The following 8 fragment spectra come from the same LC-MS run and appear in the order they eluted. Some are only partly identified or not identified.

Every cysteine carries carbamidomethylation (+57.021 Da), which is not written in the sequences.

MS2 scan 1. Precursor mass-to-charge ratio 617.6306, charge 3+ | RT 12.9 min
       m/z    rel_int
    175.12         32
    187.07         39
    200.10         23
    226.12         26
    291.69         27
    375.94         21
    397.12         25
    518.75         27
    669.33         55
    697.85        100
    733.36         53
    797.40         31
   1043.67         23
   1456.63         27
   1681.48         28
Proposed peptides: {"GEAGAAGPSGPAGPRGSP[+15.9949]GER": "30%", "anything else": "70%"}
Assigned peaks:
ion	m/z
y1	175.12
y14(2+)	669.33
y15(2+)	697.85
y16(2+)	733.36
y18(2+)	797.40
b2	187.07
AGA internal	200.10
AGP internal	226.12

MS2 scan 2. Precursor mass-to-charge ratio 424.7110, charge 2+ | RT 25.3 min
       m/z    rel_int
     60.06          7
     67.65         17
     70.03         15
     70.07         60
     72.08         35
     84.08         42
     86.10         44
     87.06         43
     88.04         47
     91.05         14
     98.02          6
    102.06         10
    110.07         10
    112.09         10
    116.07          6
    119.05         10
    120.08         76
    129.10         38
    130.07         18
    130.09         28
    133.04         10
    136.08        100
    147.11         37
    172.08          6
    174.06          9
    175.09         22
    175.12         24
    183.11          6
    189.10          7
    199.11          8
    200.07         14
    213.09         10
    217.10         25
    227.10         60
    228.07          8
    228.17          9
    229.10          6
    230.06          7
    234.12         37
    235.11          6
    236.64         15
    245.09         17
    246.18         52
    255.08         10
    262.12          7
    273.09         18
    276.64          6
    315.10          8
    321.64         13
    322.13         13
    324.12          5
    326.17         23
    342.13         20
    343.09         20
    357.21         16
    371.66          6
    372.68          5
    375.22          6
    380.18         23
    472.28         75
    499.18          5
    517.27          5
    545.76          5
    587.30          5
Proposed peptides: {"NFDPEVK": "99%"}
Assigned peaks:
ion	m/z
y1	147.11
y2	246.18
y3	375.22
y4	472.28
y4(2+)	236.64
y5	587.30
b2	262.12
y1-18	129.10
y1-17	130.09
y2-18	228.17
y3-18	357.21
b2-17	245.09
a1	87.06
a2	234.12
DPE-18 internal	324.12
PEV internal	326.17
DPE internal	342.13
imm(P)	70.07
imm(V)	72.08
imm(K-17)	84.08
imm(D)	88.04
imm(E)	102.06
imm(F)	120.08

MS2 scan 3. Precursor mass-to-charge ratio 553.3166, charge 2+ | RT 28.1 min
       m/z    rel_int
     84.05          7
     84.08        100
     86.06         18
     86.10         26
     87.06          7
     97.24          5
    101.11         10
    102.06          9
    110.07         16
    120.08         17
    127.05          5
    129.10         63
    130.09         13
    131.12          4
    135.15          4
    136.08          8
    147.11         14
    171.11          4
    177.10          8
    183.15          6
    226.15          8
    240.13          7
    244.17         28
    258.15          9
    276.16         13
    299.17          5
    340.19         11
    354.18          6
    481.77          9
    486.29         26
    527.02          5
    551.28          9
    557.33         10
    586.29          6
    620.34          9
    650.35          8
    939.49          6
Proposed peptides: {"KSSFVAPLEK": "90%"}
Assigned peaks:
ion	m/z
y1	147.11
y2	276.16
y4	486.29
y5	557.33
b6	620.34
y1-18	129.10
y1-17	130.09
y2-18	258.15
a1	101.11
PLE internal	340.19
imm(E-18)	84.05
imm(K-17)	84.08
imm(L/I)	86.10
imm(E)	102.06
imm(F)	120.08

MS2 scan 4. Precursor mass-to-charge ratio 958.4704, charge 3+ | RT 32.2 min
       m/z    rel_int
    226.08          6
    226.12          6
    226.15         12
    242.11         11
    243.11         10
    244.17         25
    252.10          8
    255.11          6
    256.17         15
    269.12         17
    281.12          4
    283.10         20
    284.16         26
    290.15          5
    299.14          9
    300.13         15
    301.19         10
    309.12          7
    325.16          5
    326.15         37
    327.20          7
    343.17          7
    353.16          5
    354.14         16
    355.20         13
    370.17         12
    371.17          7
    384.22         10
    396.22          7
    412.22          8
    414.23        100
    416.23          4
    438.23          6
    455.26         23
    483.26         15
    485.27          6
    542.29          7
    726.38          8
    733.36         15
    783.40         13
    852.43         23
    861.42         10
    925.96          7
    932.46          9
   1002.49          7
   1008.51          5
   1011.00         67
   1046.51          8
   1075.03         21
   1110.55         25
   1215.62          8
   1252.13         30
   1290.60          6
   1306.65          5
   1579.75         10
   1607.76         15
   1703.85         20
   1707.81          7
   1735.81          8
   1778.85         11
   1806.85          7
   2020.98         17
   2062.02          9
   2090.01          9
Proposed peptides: {"GANGAP[+15.9949]GIAGAP[+15.9949]GFP[+15.9949]GARGPSGPQGPSGAP[+15.9949]GPK": "70%", "anything else": "30%"}
Assigned peaks:
ion	m/z
y2	244.17
y3	301.19
y4	414.23
y5	485.27
y6	542.29
y8	726.38
y9	783.40
y11	1008.51
y15	1306.65
y19	1703.85
y19(2+)	852.43
y20(2+)	925.96
y22	2020.98
y22(2+)	1011.00
y23(2+)	1046.51
y24(2+)	1075.03
y25(2+)	1110.55
y28(2+)	1252.13
b3	243.11
b4	300.13
b5	371.17
b20(2+)	861.42
y2-18	226.15
y3-17	284.16
y4-18	396.22
y22-17(2+)	1002.49
b3-17	226.08
b4-17	283.10
b5-18	353.16
b5-17	354.14
b19-17	1607.76
a5	343.17
PQ internal	226.12
GAP[+15.9949] internal	242.11
GAP[+15.9949]G internal	299.14
AP[+15.9949]GI internal	355.20
SGPQ internal	370.17
P[+15.9949]GIAG internal	412.22
P[+15.9949]GIAGA internal	483.26

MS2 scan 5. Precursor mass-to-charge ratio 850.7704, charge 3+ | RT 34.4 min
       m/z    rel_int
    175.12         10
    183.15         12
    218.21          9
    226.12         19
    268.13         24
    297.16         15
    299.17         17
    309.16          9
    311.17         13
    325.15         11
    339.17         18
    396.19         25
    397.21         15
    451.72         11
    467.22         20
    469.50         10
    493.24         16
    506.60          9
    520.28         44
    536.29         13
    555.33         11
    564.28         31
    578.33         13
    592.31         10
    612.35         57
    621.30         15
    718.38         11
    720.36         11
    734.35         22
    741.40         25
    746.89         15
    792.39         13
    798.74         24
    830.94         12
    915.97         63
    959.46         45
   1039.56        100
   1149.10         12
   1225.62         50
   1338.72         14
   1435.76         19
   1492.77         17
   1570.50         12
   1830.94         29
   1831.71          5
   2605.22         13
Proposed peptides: {"VGPP[+15.9949]GPAGAP[+15.9949]GPAGPIGEP[+15.9949]GKEGPP[+15.9949]GLR": "35%", "anything else": "65%"}
Assigned peaks:
ion	m/z
y1	175.12
y5	555.33
y6	612.35
y7	741.40
y10	1039.56
y10(2+)	520.28
y12	1225.62
y13	1338.72
y14	1435.76
y14(2+)	718.38
y15	1492.77
y15(2+)	746.89
y17(2+)	830.94
y19	1830.94
y19(2+)	915.97
y26(3+)	798.74
b7	592.31
b9	720.36
GPA internal	226.12
GPP[+15.9949] internal	268.13
PAGA internal	297.16
P[+15.9949]GK internal	299.17
GPP[+15.9949]G internal	325.15
P[+15.9949]GPA internal	339.17
P[+15.9949]GPAG internal	396.19
PIGE internal	397.21
P[+15.9949]GPAGA internal	467.22

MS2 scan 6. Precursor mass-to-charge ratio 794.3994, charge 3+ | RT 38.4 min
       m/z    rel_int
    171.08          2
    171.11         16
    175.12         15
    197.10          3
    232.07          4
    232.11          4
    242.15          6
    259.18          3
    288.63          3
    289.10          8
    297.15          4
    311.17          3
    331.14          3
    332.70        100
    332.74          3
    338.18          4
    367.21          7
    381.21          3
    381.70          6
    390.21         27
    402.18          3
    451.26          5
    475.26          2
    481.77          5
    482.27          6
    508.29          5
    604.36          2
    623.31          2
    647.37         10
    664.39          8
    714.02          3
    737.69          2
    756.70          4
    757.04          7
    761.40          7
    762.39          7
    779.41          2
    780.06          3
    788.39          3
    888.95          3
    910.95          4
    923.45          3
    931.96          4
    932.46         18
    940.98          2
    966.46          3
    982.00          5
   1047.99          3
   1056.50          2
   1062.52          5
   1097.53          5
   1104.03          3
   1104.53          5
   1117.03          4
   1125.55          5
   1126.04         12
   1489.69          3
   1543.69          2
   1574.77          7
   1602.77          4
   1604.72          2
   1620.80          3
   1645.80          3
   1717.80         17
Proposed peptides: {"IGACVSGERLTGACGLN[+0.9840]GRIYR": "99%"}
Assigned peaks:
ion	m/z
y1	175.12
y2	338.18
y3	451.26
y5	664.39
y5(2+)	332.70
y6	779.41
y6(2+)	390.21
y8(2+)	475.26
y17(2+)	940.98
y19(3+)	714.02
y20(3+)	737.69
y21(3+)	756.70
b2	171.11
b3	242.15
b4	402.18
b15	1489.69
b16	1602.77
b17	1717.80
b21(2+)	1104.03
y5-17	647.37
y6-17	762.39
y6-17(2+)	381.70
y16-17(2+)	888.95
y17-18(2+)	931.96
y17-17(2+)	932.46
y18-17(2+)	982.00
y20-17(2+)	1097.53
y21-18(2+)	1125.55
y21-17(2+)	1126.04
a16	1574.77
p-18(3+)	788.39
AC internal	232.07
GAC internal	289.10
ACV internal	331.14
y21(3+) 13C	757.04
b21(2+) 13C	1104.53

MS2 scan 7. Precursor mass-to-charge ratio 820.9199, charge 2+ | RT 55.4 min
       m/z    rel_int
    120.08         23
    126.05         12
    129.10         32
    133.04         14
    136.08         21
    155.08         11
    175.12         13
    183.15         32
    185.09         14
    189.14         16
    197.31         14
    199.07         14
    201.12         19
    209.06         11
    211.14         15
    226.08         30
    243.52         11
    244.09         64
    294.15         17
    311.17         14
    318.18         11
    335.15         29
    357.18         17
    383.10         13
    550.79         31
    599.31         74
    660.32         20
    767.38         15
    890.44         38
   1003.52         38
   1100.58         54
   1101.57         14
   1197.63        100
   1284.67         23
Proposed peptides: {"ENLSPPLGECLLE[+14.0157]R": "70%", "ENLSPPLGE[+14.0157]CLLER": "10%", "ENLSPPLGECLLER[+14.0157]": "5%"}
Assigned peaks, taking the likeliest candidate:
ion	m/z
y1	175.12
y2	318.18
y7	890.44
y8	1003.52
y9	1100.58
y9(2+)	550.79
y10	1197.63
y10(2+)	599.31
y11	1284.67
b2	244.09
b3	357.18
b2-18	226.08
PL-28 internal	183.15
SP internal	185.09
LS internal	201.12
PL internal	211.14
imm(C(cam))	133.04

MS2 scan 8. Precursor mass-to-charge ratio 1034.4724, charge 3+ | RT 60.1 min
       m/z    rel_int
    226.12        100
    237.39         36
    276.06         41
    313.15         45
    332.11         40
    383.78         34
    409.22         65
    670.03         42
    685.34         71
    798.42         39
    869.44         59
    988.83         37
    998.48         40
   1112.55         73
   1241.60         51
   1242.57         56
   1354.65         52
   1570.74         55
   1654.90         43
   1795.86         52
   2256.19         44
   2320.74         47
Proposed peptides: {"SEDCISQGGTLGTPQSELENEALFEYAR": "90%"}
Assigned peaks:
ion	m/z
y3	409.22
y5	685.34
y6	798.42
y7	869.44
y8	998.48
y9	1112.55
y10	1241.60
y11	1354.65
y13	1570.74
y15	1795.86
b3	332.11
PQ internal	226.12
DC internal	276.06
PQS internal	313.15

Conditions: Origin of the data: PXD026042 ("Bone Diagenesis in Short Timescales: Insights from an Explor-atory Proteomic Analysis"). The sample is from Rattus rattus. Experimental condition: material: limb bone; extract: acid-insoluble guanidine hydrochloride extract. The protein sample was treated with trypsin for digestion. The mass spectrometer used for acquisition was Q Exactive HF.